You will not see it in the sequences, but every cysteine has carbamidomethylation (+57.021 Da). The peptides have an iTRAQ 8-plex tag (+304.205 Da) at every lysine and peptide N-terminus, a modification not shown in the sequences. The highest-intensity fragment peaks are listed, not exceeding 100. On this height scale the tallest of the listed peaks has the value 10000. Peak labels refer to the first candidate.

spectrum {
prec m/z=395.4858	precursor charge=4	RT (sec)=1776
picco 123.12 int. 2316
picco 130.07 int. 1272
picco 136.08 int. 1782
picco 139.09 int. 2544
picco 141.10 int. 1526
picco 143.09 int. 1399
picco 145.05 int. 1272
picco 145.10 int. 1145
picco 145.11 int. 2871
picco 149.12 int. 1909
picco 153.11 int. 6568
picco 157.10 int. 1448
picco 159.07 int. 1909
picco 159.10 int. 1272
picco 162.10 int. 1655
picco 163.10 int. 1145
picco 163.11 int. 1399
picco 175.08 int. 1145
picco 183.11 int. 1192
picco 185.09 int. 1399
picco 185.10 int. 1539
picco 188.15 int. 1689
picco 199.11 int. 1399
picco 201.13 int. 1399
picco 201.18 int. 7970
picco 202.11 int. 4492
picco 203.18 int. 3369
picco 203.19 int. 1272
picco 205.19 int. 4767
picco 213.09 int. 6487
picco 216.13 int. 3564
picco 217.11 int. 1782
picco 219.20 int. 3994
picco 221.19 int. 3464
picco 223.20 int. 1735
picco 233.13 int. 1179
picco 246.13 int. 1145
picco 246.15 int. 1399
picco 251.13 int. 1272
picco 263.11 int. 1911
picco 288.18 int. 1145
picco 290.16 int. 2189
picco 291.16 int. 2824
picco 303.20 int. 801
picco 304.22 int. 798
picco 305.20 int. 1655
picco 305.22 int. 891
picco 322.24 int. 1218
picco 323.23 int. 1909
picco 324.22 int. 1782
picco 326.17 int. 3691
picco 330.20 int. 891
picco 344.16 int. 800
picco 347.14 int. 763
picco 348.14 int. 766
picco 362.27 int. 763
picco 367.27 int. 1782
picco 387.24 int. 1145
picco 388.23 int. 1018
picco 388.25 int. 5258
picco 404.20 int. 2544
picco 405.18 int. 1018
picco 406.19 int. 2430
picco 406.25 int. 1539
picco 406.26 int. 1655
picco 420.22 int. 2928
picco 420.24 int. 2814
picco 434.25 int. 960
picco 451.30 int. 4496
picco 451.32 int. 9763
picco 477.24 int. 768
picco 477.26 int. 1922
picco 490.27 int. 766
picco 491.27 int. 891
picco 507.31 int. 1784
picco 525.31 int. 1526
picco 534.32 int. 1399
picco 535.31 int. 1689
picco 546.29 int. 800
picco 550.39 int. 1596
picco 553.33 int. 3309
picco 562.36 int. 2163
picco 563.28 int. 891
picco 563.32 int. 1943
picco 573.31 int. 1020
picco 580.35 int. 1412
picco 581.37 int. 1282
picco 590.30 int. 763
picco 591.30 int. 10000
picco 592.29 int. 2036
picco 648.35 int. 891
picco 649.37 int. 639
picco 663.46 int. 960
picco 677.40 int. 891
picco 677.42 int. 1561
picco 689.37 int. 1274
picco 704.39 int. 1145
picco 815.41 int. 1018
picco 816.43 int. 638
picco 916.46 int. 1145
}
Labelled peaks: 420.24 b1; 451.32 y1; 477.26 b2; 550.39 y2; 580.35 y8++; 591.30 b3; 663.46 y3; 704.39 b4; 916.46 b6
Rank 1: DGNLPDIVK
Certainty: high, 99%
Chemical formula: C56[13C]14H119N17[15N]2O21; Theoretical neutral mass: 1577.9238 Da; Precursor error: -6.2 ppm; Matched intensity: 15%; Backbone bonds with an ion: 7 of 8; Protein: Cytochrome P450 family 20 subfamily A member 1 (CYP20A1, A0ABI7ZVH4); Residues: 42-50; Organism: Felis catus; Order not fixed by the main ion series: P5-D6

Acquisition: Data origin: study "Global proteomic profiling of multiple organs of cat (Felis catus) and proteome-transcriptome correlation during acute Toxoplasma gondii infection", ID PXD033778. Origin (species): Felis catus. Sample conditions: time: 7 days post-infection. Digestion protease: trypsin. Note that the instrument was TripleTOF 5600.